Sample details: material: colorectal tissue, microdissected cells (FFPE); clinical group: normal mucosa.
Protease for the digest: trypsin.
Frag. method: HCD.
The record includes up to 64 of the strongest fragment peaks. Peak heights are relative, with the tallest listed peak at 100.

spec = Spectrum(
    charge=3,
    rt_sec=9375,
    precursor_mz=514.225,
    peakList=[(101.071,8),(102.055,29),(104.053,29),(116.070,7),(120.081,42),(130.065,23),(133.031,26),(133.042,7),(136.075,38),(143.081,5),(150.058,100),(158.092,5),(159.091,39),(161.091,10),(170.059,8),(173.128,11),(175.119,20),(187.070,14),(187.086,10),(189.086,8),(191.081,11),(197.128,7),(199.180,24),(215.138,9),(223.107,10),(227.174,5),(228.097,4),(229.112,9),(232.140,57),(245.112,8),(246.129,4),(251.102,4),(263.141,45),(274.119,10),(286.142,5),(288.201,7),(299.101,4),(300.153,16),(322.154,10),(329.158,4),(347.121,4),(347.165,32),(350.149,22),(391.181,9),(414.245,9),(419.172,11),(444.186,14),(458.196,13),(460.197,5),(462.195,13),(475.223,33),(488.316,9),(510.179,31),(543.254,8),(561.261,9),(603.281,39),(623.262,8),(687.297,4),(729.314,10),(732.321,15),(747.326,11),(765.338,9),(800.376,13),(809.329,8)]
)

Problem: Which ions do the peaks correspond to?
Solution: {"y1": 175.12, "y2": 232.14, "y3": 347.17, "y4": 475.22, "y6": 603.28, "y7": 732.32, "b2": 350.15, "b3": 510.18, "b4": 623.26, "y1-NH3": 158.09, "y3-H2O": 329.16, "y4-NH3": 458.20, "a2": 322.15, "WEGA internal": 444.19, "WC(cam)L internal": 460.20, "imm(Q)": 101.07, "imm(E)": 102.06, "imm(C(cam))": 133.04, "imm(Y)": 136.08, "imm(W)": 159.09}

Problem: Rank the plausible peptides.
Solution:
* YWC(cam)LWEGAQN(deam)GR, probability 99%

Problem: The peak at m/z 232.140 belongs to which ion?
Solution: You are looking at y2 at m/z 232.140, which corresponds to the last 2 residues (GR), charge 1+.

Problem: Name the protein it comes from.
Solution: Polymeric immunoglobulin receptor (PIGR, P01833), residues 383 to 394.

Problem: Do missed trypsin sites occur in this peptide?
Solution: The peptide contains none.